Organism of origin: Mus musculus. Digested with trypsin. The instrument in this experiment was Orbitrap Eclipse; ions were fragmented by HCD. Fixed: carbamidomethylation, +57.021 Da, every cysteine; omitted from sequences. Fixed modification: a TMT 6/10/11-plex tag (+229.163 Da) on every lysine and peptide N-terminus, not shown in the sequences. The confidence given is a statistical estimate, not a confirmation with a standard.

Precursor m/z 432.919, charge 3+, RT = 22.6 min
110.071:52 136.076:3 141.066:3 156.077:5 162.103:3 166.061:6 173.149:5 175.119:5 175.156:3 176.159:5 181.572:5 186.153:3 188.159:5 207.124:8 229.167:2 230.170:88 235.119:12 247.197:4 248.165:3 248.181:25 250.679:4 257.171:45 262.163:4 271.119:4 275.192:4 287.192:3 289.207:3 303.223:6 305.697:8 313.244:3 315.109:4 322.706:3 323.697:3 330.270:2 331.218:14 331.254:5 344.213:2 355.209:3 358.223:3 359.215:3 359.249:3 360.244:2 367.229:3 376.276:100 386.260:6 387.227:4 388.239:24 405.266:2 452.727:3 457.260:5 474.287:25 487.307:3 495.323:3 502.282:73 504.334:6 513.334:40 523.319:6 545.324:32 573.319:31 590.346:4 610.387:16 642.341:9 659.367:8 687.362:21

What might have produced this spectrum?
TGNANPHK, 0.99

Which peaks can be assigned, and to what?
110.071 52 imm. H
136.076 3 n/a
141.066 3 n/a
156.077 5 n/a
162.103 3 n/a
166.061 6 n/a
173.149 5 n/a
175.119 5 n/a
175.156 3 n/a
176.159 5 n/a
181.572 5 n/a
186.153 3 n/a
188.159 5 n/a
207.124 8 int PH-CO
229.167 2 n/a
230.170 88 whole tag
235.119 12 int PH
247.197 4 n/a
248.165 3 n/a
248.181 25 n/a
250.679 4 n/a
257.171 45 y2++
262.163 4 n/a
271.119 4 n/a
275.192 4 n/a
287.192 3 n/a
289.207 3 n/a
303.223 6 a1
305.697 8 y3++
313.244 3 n/a
315.109 4 n/a
322.706 3 n/a
323.697 3 n/a
330.270 2 n/a
331.218 14 b1
331.254 5 n/a
344.213 2 n/a
355.209 3 n/a
358.223 3 n/a
359.215 3 n/a
359.249 3 y1-NH3
360.244 2 a2
367.229 3 n/a
376.276 100 y1
386.260 6 n/a
387.227 4 n/a
388.239 24 b2
405.266 2 n/a
452.727 3 b7-NH3++
457.260 5 n/a
474.287 25 a3
487.307 3 n/a
495.323 3 y2-H2O
502.282 73 b3
504.334 6 n/a
513.334 40 y2
523.319 6 n/a
545.324 32 a4
573.319 31 b4
590.346 4 n/a
610.387 16 y3
642.341 9 n/a
659.367 8 a5
687.362 21 b5

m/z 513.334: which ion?
Assignment for m/z 513.334: y2, i.e. the last 2 residues (HK), charge 1+.

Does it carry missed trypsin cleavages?
No missed sites.

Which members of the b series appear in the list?
b1, b2, b3, b4 and b5.

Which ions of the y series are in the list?
y1, y2 and y3.